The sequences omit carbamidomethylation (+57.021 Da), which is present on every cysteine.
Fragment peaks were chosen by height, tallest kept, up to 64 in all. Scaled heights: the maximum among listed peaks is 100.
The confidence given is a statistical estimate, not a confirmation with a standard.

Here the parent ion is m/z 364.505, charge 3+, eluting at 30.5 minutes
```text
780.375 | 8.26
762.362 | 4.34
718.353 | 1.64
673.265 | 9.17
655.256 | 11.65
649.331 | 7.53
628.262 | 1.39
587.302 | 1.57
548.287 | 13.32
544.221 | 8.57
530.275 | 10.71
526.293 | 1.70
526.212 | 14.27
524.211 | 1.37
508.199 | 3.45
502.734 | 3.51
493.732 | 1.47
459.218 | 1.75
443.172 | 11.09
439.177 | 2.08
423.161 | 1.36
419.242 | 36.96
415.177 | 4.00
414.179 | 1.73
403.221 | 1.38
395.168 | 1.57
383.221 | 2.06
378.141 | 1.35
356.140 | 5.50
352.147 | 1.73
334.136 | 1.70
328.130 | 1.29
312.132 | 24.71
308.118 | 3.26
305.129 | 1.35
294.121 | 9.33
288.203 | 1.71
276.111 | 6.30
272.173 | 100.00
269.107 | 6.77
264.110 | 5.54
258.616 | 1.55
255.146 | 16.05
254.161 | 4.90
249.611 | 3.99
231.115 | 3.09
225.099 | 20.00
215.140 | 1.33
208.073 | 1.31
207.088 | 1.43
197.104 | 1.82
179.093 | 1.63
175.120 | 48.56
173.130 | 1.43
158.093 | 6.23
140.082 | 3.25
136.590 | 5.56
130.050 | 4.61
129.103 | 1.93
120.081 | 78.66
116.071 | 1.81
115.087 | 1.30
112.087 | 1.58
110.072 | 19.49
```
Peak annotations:
ion	m/z
y1 +R	175.120
y2 +P	272.173
y2 2+	136.590
y3 +F	419.242
y4 +E	548.287
y5 +T	649.331
y6 +M	780.375
y7 2+ +H	459.218
y8 2+ +S	502.734
b3 +SSH	312.132
b4 +M	443.172
b5 +T	544.221
b6 +E	673.265
y1-NH3	158.093
y2-H2O	254.161
y2-NH3	255.146
y4-H2O	530.275
y6-H2O	762.362
y8-H2O 2+	493.732
b3-H2O	294.121
b5-H2O	526.212
b6-H2O	655.256
b6-H2O 2+	328.130
a4	415.177
internal SH-CO	197.104
internal SH-H2O	207.088
internal SH	225.099
internal HM	269.107
internal SHM	356.140
imm H	110.072
imm R-NH3	112.087
imm F	120.081
ID: SSHMTEFPR, very strong, 99%
Mods: none; Elemental formula: C46H70N14O15S; Share of listed intensity explained: 87%; Backbone bonds with an ion: 8 of 8; Source protein: Basic helix-loop-helix ARNT-like protein 2 (BMAL2, Q8WYA1); Location: 42-50; Taxon: Homo sapiens; Neutral mass: 1090.493 Da; Order taken from the database: none

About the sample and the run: This sample is of Homo sapiens origin. For these spectra the fragmentation method was HCD.